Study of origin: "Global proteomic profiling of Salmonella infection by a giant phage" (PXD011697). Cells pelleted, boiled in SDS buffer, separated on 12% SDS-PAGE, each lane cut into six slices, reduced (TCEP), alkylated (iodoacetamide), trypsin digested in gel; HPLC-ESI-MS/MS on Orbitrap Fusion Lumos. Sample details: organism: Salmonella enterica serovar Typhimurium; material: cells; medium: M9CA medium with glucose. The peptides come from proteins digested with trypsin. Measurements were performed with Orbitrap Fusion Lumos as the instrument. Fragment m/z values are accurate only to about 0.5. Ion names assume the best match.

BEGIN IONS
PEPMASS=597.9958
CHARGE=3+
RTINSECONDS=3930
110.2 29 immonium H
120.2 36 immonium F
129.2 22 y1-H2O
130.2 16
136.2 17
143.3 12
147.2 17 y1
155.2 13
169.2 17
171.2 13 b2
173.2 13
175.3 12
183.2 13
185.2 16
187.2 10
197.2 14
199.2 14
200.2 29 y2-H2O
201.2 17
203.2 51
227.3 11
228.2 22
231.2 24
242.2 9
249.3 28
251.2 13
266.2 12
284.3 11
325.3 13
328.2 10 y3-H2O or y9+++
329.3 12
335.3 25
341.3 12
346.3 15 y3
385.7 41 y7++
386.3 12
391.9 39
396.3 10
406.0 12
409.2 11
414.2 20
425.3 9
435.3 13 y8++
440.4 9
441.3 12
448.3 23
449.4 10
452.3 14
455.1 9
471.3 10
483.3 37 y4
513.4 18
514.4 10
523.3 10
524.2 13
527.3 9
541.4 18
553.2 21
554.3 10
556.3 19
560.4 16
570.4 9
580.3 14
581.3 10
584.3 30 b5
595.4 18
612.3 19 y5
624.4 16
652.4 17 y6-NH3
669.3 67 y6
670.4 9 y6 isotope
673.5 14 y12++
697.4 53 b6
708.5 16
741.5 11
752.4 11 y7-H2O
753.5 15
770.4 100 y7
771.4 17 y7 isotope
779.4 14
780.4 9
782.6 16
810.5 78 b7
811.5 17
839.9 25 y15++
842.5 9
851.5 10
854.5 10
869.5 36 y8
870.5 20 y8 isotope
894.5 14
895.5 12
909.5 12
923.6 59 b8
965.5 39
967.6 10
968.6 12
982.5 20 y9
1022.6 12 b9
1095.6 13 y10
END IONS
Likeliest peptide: LGFEHLLLVTGEHQAK (confidence 99%)
Mods: none
Elemental formula: C82H130N22O23
Intensity explained: 45%
Bonds covered: 13 of 15
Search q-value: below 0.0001
Precursor neutral mass: 1790.966 Da